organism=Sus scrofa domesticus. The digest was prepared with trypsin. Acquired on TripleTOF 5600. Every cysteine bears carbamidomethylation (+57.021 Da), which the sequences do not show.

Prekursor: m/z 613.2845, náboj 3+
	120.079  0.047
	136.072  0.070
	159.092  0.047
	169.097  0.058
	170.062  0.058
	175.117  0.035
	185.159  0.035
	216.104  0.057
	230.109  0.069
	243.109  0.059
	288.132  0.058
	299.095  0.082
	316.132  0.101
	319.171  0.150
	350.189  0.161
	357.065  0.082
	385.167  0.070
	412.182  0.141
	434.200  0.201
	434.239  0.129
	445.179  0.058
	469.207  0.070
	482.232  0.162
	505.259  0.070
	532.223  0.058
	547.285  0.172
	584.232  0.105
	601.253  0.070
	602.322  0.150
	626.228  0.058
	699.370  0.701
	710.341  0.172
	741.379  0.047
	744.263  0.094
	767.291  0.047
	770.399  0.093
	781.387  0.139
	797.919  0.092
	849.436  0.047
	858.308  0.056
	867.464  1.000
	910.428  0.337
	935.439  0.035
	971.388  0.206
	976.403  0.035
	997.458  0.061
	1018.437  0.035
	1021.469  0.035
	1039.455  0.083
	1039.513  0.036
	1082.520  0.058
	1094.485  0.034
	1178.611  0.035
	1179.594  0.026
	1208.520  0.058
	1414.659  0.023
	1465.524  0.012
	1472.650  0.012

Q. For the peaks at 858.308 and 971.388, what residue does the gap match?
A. The two peaks differ by 113.080; this matches leucine or isoleucine (L/I), residue mass 113.084.

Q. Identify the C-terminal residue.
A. That is lysine (K).

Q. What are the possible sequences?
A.
1. [Gln->pyro-Glu]-QATQGDCNIPAPPATDAK (prob. 99%)

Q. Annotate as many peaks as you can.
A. y9 at 867.46; y7 at 699.37; b9 at 971.39; y7++ at 350.19; y6 at 602.32; b4 at 412.18; y9++ at 434.24; b6 at 584.23; b7 at 744.26; y8 at 770.40; b5 at 469.21; y5 at 505.26; int(PA) at 169.10; b8 at 858.31; y9-H2O at 849.44